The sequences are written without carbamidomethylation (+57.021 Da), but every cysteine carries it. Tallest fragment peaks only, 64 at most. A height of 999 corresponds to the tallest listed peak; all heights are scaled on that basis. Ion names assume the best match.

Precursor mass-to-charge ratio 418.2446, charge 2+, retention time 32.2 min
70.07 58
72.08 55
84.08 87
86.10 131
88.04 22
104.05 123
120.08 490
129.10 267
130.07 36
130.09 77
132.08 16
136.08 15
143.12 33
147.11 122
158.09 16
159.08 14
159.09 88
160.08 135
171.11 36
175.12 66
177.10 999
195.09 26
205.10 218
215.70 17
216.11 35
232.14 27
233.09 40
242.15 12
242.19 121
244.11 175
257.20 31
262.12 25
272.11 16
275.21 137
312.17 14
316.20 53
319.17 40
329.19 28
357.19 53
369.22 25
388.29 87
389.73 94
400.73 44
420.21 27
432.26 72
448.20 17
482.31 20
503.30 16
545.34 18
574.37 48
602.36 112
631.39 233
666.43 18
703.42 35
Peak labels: 84.08 immonium K-NH3, 86.10 immonium L/I, 120.08 immonium F, 129.10 y1-H2O, 130.09 y1-NH3, 147.11 y1, 159.09 immonium W, 177.10 a2, 205.10 b2, 242.19 int(LK), 244.11 b3-H2O, 257.20 y2-H2O, 262.12 b3, 275.21 y2, 316.20 y5++, 357.19 int(GWL), 388.29 y3, 389.73 y6++, 420.21 a4, 448.20 b4, 574.37 y4, 631.39 y5
Sequences that fit:
1) GFGWLKK - secure, 99%
Modified residues: none
Calculated mass: 834.4752 Da
Mass error: -0.7 ppm
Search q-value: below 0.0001
From protein: Glycosyl transferase (FRAAL1901, Q0RPI0)
Organism: Frankia alni
Observed mass: 834.475 Da

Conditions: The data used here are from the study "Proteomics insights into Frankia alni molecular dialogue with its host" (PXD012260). Derived from Frankia alni ACN14a. Conditions of this sample: strain: ACN14a. Protease for the digest: trypsin. MS instrument: Q Exactive.